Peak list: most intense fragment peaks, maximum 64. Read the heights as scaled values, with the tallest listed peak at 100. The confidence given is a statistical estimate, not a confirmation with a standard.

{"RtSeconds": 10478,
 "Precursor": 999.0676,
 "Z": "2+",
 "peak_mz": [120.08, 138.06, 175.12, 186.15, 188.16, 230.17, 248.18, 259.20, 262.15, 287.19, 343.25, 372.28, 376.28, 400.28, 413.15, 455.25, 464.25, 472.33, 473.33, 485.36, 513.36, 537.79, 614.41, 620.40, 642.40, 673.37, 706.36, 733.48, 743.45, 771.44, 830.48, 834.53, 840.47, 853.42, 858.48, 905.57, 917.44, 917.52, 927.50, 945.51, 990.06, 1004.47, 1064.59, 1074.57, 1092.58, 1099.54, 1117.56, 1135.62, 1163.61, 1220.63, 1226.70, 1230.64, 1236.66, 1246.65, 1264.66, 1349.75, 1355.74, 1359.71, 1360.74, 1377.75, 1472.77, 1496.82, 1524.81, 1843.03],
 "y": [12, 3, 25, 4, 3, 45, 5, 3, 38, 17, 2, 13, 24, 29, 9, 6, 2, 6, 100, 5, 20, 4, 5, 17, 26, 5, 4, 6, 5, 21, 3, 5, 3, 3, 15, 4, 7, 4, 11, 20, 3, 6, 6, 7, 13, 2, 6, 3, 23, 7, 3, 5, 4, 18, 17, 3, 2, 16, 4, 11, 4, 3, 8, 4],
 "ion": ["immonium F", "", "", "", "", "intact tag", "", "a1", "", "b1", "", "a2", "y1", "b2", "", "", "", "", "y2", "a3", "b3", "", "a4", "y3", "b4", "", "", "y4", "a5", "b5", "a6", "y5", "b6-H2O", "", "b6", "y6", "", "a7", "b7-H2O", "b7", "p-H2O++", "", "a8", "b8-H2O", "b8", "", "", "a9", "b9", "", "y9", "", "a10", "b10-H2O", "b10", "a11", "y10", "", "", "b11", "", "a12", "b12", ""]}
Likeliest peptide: [TMT6plex]-GLLEESSFATLFPK[TMT6plex]
Reliability: almost certain, 99%
Elemental formula: C88[13C]8H151N17[15N]2O26
Monoisotopic mass: 1996.1287 Da
Matched intensity: 75%
Bonds covered: 13 of 13
From protein: KRR1 small subunit processome component homolog (KRR1, Q13601)
Protein positions: 53-66

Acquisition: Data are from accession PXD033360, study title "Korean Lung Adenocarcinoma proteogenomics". Species of origin: Homo sapiens. Recorded for this sample: material: lung tissue; clinical group: never-smoker lung adenocarcinoma without EGFR or ALK alteration; extract: tryptic peptides, high-pH reversed-phase fraction, global proteome; fraction: 17. Digestion of the proteins employed trypsin. Fragmentation: HCD; instrument: Q Exactive.